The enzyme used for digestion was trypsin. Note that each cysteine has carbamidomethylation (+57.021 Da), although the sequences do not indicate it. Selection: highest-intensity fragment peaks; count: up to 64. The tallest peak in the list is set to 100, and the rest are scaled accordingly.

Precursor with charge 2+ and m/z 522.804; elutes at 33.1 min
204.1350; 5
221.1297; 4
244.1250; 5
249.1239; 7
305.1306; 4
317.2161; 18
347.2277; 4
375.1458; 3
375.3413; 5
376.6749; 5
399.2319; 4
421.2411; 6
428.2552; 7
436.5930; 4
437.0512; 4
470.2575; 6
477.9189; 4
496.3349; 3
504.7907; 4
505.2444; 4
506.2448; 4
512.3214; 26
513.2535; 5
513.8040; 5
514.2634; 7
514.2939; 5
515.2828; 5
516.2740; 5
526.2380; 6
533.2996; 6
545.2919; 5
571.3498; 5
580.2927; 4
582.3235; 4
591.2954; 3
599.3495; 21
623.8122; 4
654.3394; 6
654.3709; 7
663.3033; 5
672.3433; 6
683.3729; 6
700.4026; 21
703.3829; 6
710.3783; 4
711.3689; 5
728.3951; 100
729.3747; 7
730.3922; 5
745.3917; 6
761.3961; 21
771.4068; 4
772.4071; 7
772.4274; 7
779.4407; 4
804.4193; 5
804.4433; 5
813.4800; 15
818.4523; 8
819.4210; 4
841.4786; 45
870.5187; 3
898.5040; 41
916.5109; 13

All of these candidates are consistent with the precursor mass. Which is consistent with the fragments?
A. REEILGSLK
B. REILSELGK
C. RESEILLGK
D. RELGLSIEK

B, i.e. REILSELGK. Series b and y, matched ions: 2 for A, 10 for B, 6 for C and 2 for D.

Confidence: near certain
Peak labels: y2 at 204.1350 | y3 at 317.2161 | b3 at 399.2319 | b7(2+) at 421.2411 | y4-18 at 428.2552 | b4 at 512.3214 | precursor-18(2+) at 513.8040 | precursor-17(2+) at 514.2939 | y5-18 at 515.2828 | y5-17 at 516.2740 | y5 at 533.2996 | b5-17 at 582.3235 | b5 at 599.3495 | a6 at 700.4026 | b6-18 at 710.3783 | b6-17 at 711.3689 | b6 at 728.3951 | a7 at 813.4800 | b7 at 841.4786 | b8 at 898.5040